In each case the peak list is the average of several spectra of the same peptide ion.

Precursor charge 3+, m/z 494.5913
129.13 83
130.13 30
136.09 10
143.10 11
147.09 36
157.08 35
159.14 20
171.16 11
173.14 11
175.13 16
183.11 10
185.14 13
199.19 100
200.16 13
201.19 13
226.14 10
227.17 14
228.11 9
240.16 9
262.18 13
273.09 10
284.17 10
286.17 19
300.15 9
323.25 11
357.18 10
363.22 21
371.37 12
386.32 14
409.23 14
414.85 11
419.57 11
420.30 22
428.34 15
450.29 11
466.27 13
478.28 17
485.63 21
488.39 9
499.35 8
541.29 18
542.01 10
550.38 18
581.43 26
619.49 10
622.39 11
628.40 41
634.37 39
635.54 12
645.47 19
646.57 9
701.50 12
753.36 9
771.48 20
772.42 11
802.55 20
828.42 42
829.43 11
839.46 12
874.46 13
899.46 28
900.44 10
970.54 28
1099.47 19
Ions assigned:
- y1+, 147.09
- y2+, 262.18
- y3+, 363.22
- y4+, 478.28
- y6+, 634.37
- y7+, 771.48
- y7++, 386.32
- y8+, 828.42
- y8++, 414.85
- y9+, 899.46
- y9++, 450.29
- y10+, 970.54
- y11+, 1099.47
- y11++, 550.38
- y13++, 628.40
- b2+, 227.17
- b3+, 284.17
- y1-H2O+, 129.13
- a2+, 199.19
- y6+ M+1, 635.54
- y7+ M+1, 772.42
- y8+ M+1, 829.43
- y9+ M+1, 900.44
Interpretation: LIGVEAAGHGVDTDK [99%]
PTMs: none
Matched intensity: 51%
Bonds covered: 12 of 14
From protein: Tryptophan synthase beta chain 1 (TSB1, P43283)
Location: 249-263
Protein's organism: Zea mays

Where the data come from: Taxon: Zea mays. Fragmentation technique: HCD. Low-resolution MS/MS; allow 0.5 m/z on fragment masses.